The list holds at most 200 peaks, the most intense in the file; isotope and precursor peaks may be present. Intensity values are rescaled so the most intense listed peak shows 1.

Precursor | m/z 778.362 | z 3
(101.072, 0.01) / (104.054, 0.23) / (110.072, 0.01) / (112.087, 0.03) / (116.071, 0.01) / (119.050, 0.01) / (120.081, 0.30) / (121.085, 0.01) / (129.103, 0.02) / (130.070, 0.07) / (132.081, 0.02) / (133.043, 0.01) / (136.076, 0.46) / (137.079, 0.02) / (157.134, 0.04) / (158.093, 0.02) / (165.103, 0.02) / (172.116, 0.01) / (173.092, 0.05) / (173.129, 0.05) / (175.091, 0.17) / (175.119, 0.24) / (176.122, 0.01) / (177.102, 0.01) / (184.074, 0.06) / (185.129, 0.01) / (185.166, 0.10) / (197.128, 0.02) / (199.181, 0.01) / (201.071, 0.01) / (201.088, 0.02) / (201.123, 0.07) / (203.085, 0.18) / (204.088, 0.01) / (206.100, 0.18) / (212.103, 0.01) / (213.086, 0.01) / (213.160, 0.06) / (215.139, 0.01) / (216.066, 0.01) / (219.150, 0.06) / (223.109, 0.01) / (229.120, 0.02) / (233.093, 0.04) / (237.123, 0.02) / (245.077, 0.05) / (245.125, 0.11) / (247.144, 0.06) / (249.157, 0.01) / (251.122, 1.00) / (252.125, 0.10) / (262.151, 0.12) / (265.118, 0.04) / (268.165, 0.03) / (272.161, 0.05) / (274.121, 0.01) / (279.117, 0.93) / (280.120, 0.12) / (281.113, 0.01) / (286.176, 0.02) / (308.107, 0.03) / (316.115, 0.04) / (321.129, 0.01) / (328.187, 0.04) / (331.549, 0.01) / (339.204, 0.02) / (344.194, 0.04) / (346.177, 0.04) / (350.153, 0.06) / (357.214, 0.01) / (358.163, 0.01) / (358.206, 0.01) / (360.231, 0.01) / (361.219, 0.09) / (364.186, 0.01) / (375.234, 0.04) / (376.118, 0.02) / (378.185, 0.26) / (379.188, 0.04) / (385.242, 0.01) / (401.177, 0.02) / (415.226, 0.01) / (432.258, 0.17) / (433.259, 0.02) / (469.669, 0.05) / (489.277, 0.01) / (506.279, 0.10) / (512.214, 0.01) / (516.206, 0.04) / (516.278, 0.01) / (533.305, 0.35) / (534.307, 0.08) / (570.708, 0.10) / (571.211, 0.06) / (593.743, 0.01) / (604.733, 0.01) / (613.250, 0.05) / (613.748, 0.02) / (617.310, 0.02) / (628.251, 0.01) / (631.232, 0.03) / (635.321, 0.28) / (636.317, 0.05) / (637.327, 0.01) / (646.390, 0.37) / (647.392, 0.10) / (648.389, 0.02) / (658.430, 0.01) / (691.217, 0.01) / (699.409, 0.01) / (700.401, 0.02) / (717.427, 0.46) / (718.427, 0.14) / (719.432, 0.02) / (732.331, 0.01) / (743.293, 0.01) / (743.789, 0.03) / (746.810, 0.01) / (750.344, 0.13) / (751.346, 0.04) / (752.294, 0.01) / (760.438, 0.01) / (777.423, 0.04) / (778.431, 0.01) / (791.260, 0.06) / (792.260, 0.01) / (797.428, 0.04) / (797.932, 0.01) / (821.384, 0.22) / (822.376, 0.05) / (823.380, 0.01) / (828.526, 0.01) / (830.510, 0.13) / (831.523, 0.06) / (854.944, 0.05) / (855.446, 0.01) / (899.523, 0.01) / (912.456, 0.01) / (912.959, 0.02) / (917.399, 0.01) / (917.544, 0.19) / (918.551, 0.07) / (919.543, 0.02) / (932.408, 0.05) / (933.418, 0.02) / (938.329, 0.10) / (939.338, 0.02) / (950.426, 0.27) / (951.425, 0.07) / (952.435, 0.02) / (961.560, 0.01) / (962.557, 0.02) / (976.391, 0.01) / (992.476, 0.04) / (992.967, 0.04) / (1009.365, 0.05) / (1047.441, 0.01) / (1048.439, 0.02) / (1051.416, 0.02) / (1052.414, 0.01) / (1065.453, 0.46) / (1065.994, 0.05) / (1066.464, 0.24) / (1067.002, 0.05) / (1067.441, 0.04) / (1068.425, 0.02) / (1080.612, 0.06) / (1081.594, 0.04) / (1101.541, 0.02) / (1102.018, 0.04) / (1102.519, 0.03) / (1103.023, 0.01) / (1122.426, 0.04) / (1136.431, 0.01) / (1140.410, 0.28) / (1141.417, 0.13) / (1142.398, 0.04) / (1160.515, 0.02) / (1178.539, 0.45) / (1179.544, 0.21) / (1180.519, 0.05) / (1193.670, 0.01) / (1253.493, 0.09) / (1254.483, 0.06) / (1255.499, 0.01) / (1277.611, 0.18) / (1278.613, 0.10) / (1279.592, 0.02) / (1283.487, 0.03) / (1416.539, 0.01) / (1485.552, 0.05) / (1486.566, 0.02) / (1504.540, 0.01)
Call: MAFC[Carbamidomethyl]DDREDIYSLALTAVSR (prob. 0.90)
Mods: carbamidomethylation on C4
Molecular formula: C99H157N27O34S2
Theoretical neutral mass: 2332.0828 Da
Matched intensity: 42%
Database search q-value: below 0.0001
From protein: Hydroxymethylglutaryl-CoA synthase (NCU03922, Q1K5Z3)
Fragment matches: imm. M 104.054 | imm. R-NH3 112.087 | imm. F 120.081 | imm. F 13C 121.085 | imm. C(cam) 133.043 | imm. Y 136.076 | imm. Y 13C 137.079 | int. LA-CO 157.134 | y1-NH3 158.093 | int. TA 173.092 | int. SL-CO 173.129 | a2 175.091 | y1 175.119 | y1 13C 176.122 | int. LA 185.129 | int. LT-H2O 197.128 | int. SL 201.123 | b2 203.085 | b2 13C 204.088 | int. LT 215.139 | int. DI 229.120 | int. ED 245.077 | y2-NH3 245.125 | y2 262.151 | int. ALT-H2O 268.165 | int. SLA 272.161 | int. ALT 286.176 | int. FC[Carbamidomethyl] 308.107 | y3-NH3 344.194 | int. IYS-H2O 346.177 | b3 350.153 | int. ALTA 357.214 | int. EDI 358.163 | y3 361.219 | int. IYS 364.186 | int. SLAL 385.242 | int. DRE 401.177 | y4-NH3 415.226 | y4 432.258 | y4 13C 433.259 | int. DDRE 516.206 | y5-NH3 516.278 | y5 533.305 | y5 13C 534.307 | b9 2+ 570.708 | b9 2+ 13C 571.211 | y6 646.390 | y6 13C 647.392 | y7-H2O 699.409 | y7-NH3 700.401 | y7 717.427 | y7 13C 718.427 | y7 13C2 719.432 | b12-H2O 2+ 743.293 | b12-NH3 2+ 743.789 | b12 2+ 752.294 | y14 2+ 797.428 | y14 2+ 13C 797.932 | y8 830.510 | y15 2+ 854.944 | y15 2+ 13C 855.446 | y9-H2O 899.523 | y16 2+ 912.456 | y16 2+ 13C 912.959 | y9 917.544 | y9 13C 918.551 | y17 2+ 992.476 | y10 1080.612 | b9 1140.410 | b9 13C 1141.417 | b10 1253.493

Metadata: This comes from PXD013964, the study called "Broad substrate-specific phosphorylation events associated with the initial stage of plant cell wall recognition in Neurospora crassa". Sample organism: Neurospora crassa. Recorded for this sample: strain: FGSC 2489; genotype: wild type; medium: Vogel's salts, pre-grown on 2% sucrose; treatment: D-xylose; dose: 2 mM; time: 2 minute. Protease used: trypsin. What were the spectra measured on? Q Exactive.